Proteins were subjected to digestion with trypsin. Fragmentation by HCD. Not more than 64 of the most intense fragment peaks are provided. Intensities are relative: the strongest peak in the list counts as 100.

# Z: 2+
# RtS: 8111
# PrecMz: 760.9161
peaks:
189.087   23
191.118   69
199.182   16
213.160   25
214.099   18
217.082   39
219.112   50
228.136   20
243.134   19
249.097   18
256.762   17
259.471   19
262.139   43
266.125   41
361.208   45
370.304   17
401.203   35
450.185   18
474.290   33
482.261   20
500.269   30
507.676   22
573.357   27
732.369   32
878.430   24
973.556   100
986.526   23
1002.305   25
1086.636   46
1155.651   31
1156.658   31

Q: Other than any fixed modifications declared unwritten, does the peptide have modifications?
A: No, there is none to report.

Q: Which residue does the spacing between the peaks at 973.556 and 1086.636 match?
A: A difference of 113.080 is observed; it matches leucine or isoleucine (L/I), residue mass 113.084.

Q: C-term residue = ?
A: Lysine (K).

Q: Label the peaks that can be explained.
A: 262.139 y2 +DK, 361.208 y3 +V, 474.290 y4 +I, 573.357 y5 +V, 973.556 y9, 1086.636 y10 +L, 219.112 b2 +FA, 191.118 a2, 189.087 internal SE-CO, 213.160 internal LV, 217.082 internal SE, 243.134 internal EL, 401.203 internal ASEL

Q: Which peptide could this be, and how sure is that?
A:
1. FASELGTELVIVDK - 0.99

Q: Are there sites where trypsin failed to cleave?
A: No.

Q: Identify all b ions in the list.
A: b2.